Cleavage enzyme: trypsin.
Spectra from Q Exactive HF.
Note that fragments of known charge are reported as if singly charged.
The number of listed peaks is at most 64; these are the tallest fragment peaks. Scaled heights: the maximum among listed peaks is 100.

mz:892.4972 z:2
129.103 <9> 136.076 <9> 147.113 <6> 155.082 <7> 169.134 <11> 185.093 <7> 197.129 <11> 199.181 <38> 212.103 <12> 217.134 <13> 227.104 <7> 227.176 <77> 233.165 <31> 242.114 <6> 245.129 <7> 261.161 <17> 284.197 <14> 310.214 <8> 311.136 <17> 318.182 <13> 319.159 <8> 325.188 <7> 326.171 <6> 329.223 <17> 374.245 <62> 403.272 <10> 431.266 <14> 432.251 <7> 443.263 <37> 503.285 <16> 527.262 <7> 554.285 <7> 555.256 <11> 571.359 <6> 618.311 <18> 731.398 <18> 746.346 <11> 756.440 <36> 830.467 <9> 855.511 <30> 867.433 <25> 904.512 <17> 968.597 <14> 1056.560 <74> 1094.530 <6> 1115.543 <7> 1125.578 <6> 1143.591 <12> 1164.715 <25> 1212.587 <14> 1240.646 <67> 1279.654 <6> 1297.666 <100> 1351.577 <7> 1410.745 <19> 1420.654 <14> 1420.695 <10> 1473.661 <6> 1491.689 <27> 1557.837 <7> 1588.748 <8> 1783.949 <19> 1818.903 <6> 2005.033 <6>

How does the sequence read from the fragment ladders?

The 2+ precursor ion, m/z 892.4972, has neutral mass 1782.980 Da.

Beginning at water plus a proton (19.018), read the y ions from the C-terminus:
y1 147.113: +128.095 = K
y3 319.159: +172.046 = perhaps D + G (order unknown)
y4 432.251: +113.092 = L/I
y5 503.285: +71.034 = A
y6 618.311: +115.026 = D
y7 731.398: +113.087 = L/I
y8 830.467: +99.069 = V
y10 1056.560: +226.093 = perhaps E + P (order unknown)
y11 1143.591: +87.031 = S
y12 1240.646: +97.055 = P
y13 1297.666: +57.020 = G
y14 1410.745: +113.079 = L/I
From the end of the y ladder to the whole peptide (MH+): 373.24 = residues left unassigned

Series: b; read from: N-terminus; start: a proton (1.007):
b2 227.176: +226.169 = possibly L/I + L/I
b3 374.245: +147.069 = F

Result: [226.169]FLGPS[226.093]VLDAL[172.046]K, incomplete where a mass is shown. Mass does not tell L from I, so L stands for either.

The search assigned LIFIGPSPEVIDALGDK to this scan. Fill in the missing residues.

226.169: LI, 226.168 by calculation
226.093: PE, 226.095 by calculation
172.046: GD, 172.048 by calculation
Whole peptide: calculated 1782.977 Da, measured 1782.980.

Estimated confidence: 99%
Assignments:
y(1)-H2O+	129.10
y(1)+	147.11
int(GP)	155.08
int(PS)	185.09
a(2)+	199.18
int(PE)	227.10
b(2)+	227.18
int(IF-CO)	233.17
int(GPS)	242.11
int(IF)	261.16
int(FIG)	318.18
y(3)+	319.16
int(PEV)	326.17
b(3)+	374.25
int(IFIG)	431.27
y(4)+	432.25
y(5)+	503.29
int(PEVID)	554.29
y(6)+	618.31
y(7)+	731.40
y(8)+	830.47
y(10)+	1056.56
y(11)-H2O+	1125.58
y(11)+	1143.59
y(12)+	1240.65
y(13)-H2O+	1279.65
y(13)+	1297.67
y(14)+	1410.75